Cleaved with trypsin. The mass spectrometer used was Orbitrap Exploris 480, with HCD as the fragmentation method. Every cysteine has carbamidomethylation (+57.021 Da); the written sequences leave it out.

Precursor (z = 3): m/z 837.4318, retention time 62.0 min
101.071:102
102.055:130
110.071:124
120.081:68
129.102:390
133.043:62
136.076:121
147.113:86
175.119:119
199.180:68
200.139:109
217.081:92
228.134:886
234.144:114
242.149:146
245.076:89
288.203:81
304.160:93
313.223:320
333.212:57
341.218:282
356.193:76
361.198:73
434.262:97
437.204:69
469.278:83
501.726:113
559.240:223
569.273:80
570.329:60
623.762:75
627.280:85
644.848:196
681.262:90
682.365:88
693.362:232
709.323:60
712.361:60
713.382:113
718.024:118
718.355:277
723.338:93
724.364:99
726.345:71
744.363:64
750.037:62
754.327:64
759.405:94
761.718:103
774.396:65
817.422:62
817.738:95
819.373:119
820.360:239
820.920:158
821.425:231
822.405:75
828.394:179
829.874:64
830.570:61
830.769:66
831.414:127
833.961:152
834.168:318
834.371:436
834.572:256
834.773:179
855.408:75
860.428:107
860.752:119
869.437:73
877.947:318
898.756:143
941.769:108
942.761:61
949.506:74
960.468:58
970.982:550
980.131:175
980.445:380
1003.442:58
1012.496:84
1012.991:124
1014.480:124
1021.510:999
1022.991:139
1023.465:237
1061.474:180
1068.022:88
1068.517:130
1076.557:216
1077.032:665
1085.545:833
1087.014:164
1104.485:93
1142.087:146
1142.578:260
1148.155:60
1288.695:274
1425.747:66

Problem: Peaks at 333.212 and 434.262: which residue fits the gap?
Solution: The gap amounts to 101.050; the matching residue is threonine (T) at residue mass 101.048.

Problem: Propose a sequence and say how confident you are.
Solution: GGLIQTWNSQHPELKCAGVTVSK - 0.99

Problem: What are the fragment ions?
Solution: imm. Q at 101.071, imm. E at 102.055, imm. H at 110.071, y1-H2O+ at 129.102, imm. C(cam) at 133.043, y1+ at 147.113, a3+ at 200.139, b3+ at 228.134, y2+ at 234.144, internal IQ at 242.149, a4+ at 313.223, y3+ at 333.212, b4+ at 341.218, y4+ at 434.262, b5+ at 469.278, b6+ at 570.329, y12++ at 644.848, y13++ at 713.382, y20+++ at 761.718, y15++ at 820.920, y8+ at 821.425, precursor-H2O+++ at 831.414, y16-NH3++ at 869.437, y16++ at 877.947, y9+ at 949.506, y17++ at 970.982, y18-H2O++ at 1012.496, y18-NH3++ at 1012.991, y18++ at 1021.510, b10-NH3+ at 1068.517, y19-NH3++ at 1077.032, b10+ at 1085.545, y20++ at 1142.087, y12+ at 1288.695, y13+ at 1425.747